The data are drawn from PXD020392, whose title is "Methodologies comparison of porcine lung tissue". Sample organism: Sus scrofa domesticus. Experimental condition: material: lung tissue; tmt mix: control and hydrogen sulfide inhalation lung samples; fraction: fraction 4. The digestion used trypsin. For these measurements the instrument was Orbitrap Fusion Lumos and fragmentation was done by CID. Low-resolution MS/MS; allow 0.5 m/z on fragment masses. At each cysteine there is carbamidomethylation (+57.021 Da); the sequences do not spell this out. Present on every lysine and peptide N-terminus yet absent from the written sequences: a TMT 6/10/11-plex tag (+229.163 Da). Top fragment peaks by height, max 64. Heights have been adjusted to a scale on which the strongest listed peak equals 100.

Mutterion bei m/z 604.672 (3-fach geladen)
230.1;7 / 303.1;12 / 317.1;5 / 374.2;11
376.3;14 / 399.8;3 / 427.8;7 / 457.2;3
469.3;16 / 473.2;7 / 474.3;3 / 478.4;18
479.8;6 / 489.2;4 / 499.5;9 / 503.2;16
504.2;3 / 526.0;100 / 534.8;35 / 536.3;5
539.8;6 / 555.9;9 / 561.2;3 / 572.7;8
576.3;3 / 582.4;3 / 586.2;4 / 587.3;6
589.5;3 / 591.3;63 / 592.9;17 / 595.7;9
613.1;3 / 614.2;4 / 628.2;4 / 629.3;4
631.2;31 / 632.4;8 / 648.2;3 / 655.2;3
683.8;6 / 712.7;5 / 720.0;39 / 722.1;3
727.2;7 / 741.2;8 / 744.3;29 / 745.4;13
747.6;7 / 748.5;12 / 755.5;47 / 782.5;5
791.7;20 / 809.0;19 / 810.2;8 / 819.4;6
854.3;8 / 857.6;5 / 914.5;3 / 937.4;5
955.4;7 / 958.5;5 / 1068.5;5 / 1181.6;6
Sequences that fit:
* ADDPLLTLLQEAQR (prob. 99%)
Neutral mass: 1810.994 Da | Order taken from the database: A1-P4
Ion assignments: 303.1: y2, 374.2: y3, 469.3: b7-H2O++, 478.4: b7++, 479.8: y8++, 503.2: y4, 504.2: y4 isotope, 526.0: b8-H2O++, 534.8: b8++, 536.3: y9++, 591.3: b9++, 592.9: y10++, 613.1: y5-H2O, 614.2: y5-NH3, 628.2: b4, 631.2: y5, 632.4: y11-H2O++, 720.0: b11++, 727.2: y6-NH3, 741.2: b5, 744.3: y6, 745.4: y6 isotope, 755.5: b12++, 819.4: b13++, 854.3: b6, 955.4: b7, 958.5: y8, 1068.5: b8, 1181.6: b9